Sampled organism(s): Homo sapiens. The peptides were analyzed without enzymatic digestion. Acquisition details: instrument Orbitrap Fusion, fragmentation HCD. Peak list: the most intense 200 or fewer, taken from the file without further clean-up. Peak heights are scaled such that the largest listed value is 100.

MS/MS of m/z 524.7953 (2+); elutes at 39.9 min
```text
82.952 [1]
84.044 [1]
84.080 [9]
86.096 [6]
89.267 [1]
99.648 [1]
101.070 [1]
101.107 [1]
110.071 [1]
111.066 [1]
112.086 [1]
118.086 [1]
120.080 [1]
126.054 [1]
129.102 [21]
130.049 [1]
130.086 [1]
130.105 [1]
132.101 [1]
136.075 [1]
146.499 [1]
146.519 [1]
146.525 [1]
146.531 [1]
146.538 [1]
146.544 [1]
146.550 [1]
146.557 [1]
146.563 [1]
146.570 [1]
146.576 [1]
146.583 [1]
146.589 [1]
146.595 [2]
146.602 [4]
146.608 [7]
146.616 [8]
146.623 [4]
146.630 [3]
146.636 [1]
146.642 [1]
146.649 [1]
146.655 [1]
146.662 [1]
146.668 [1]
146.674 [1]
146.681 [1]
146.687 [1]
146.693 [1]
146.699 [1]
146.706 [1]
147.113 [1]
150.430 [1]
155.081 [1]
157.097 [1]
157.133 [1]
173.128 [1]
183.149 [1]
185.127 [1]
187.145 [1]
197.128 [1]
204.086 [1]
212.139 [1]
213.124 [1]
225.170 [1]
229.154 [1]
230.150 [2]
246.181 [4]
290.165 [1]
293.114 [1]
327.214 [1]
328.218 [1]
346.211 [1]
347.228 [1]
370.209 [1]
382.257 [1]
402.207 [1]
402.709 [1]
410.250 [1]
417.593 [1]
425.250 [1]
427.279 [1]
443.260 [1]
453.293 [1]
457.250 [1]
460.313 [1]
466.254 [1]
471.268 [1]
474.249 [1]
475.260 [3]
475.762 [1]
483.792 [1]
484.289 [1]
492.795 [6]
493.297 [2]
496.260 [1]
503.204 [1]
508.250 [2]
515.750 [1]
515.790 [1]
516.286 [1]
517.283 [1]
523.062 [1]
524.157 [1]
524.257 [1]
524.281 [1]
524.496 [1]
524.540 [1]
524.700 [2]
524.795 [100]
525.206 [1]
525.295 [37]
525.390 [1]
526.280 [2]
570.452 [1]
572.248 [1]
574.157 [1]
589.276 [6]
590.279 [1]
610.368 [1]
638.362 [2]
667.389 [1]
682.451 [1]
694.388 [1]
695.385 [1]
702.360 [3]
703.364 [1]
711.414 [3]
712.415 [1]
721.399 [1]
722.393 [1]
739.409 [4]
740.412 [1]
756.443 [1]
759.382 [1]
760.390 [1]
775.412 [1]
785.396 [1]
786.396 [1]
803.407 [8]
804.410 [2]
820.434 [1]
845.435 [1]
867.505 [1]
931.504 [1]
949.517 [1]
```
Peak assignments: 118.086 is y1; 246.181 is y2; 347.228 is y3; 460.313 is y4; 327.214 is b3; 474.249 is b4; 589.276 is b5; 702.360 is b6; 803.407 is b7; 402.207 is b7 2+; 931.504 is b8; 466.254 is b8 2+; 229.154 is y2-NH3; 410.250 is b4-CH4SO; 572.248 is b5-NH3; 638.362 is b6-CH4SO; 739.409 is b7-CH4SO; 785.396 is b7-H2O; 867.505 is b8-CH4SO; 457.250 is b8-H2O 2+; 775.412 is a7; 492.795 is prec-CH4SO 2+; 515.790 is prec-H2O 2+; 524.795 is prec 2+; 84.080 is immonium K-NH3; 86.096 is immonium L/I; 101.107 is immonium K; 112.086 is immonium R-NH3; 328.218 is b3 M+1; 402.709 is b7 2+ M+1; 493.297 is prec-CH4SO 2+ M+1; 525.295 is prec 2+ M+1; 590.279 is b5 M+1; 703.364 is b6 M+1; 740.412 is b7-CH4SO M+1; 786.396 is b7-H2O M+1; 804.410 is b7 M+1
Best candidate: RLGM[+15.9949]DLTKV (prob. 0.99)
PTMs: oxidation on M4; Formula: C44H81N13O14S; Monoisotopic mass: 1047.5747 Da; Precursor mass error: +1.3 ppm; From protein: Oxysterol-binding protein-related protein 9 (OSBPL9, Q96SU4); Location: 383-391; Neutral mass: 1047.576 Da; Order not shown by the fragments: R1-G3